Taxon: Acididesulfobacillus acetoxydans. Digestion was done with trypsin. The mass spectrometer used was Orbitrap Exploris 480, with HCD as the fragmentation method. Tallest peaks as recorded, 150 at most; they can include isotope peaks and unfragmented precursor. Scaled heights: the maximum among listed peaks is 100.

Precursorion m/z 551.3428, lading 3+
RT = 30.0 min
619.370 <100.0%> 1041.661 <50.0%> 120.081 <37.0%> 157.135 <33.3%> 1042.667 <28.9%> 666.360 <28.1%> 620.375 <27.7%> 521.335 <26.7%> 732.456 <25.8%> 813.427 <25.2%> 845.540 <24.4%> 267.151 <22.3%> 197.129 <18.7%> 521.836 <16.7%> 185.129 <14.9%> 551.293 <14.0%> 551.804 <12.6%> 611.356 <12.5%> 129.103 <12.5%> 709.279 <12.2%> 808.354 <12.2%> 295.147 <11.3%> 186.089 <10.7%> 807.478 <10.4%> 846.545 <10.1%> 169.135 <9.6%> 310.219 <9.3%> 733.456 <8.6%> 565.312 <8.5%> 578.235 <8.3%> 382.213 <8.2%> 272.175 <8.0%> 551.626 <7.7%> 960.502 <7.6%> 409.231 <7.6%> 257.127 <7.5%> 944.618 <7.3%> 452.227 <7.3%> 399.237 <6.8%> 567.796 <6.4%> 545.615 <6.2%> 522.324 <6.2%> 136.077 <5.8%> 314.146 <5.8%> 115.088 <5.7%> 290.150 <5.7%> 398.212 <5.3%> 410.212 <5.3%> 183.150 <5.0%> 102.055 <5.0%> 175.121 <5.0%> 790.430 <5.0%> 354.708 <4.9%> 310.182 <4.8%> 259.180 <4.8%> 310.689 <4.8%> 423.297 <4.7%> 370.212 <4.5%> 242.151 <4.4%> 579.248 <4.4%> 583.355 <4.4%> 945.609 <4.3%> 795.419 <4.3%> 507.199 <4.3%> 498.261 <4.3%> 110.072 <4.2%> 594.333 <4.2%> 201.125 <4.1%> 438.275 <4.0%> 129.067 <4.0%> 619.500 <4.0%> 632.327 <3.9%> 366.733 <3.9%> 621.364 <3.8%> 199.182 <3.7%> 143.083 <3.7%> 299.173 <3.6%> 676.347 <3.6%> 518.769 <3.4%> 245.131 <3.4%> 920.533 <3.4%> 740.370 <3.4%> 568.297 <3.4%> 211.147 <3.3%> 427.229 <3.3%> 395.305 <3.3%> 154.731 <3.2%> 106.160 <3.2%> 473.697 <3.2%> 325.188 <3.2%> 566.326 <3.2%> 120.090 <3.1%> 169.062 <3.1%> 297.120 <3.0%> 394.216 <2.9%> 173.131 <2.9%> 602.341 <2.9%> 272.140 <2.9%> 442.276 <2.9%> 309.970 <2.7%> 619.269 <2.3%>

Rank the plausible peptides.
ALGQAGIPVILPLHPR (0.99)

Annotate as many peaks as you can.
* 175.121 = y1
* 272.175 = y2
* 409.231 = y3
* 522.324 = y4
* 619.370 = y5
* 732.456 = y6
* 366.733 = y6^2
* 845.540 = y7
* 944.618 = y8
* 1041.661 = y9
* 521.335 = y9^2
* 185.129 = b2
* 242.151 = b3
* 370.212 = b4
* 498.261 = b6
* 611.356 = b7
* 807.478 = b9
* 602.341 = y5-17
* 594.333 = b7-17
* 157.135 = a2
* 129.067 = AG internal
* 169.135 = PV-28 internal
* 183.150 = IP-28 internal
* 186.089 = GQ internal
* 197.129 = PV internal
* 211.147 = IP internal
* 257.127 = GQA internal
* 299.173 = LGQ internal
* 314.146 = GQAG internal
* 423.297 = IPVI internal
* 110.072 = imm(H)
* 521.836 = y9^2 13C
* 620.375 = y5 13C
* 733.456 = y6 13C
* 846.545 = y7 13C
* 1042.667 = y9 13C
Probably co-isolated: AAFFTLYNR, charge 2, m/z 551.79; its peaks: b2 143.083, b3 290.150, y3 452.227, y4 565.312, y5 666.360, y6 813.427, y7 960.502